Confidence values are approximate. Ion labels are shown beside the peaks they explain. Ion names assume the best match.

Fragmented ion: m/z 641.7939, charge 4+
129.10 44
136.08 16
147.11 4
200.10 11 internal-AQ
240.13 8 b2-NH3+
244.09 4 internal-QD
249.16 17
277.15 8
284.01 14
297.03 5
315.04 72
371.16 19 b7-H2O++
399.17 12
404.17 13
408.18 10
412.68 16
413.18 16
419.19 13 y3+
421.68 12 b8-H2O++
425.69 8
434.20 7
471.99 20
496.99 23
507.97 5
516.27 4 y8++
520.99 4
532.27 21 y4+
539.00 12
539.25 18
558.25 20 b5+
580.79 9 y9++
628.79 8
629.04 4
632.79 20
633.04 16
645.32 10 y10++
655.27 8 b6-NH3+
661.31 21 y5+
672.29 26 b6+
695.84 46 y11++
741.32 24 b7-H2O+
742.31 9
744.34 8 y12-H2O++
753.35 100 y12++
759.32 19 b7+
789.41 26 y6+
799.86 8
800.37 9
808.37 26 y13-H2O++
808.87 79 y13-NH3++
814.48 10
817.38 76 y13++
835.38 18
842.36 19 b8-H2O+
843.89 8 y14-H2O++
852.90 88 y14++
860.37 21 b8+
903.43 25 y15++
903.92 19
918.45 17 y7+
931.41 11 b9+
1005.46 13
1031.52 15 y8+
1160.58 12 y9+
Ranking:
- KQGEDNSTAQDTEELEKEIRED: very high
Mods: none; Theoretical neutral mass: 2563.1522 Da; Error: -2.2 ppm; Bond coverage: 15 of 21; Observed mass: 2563.146 Da

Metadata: The sample derives from Homo sapiens. Fragmentation used: HCD.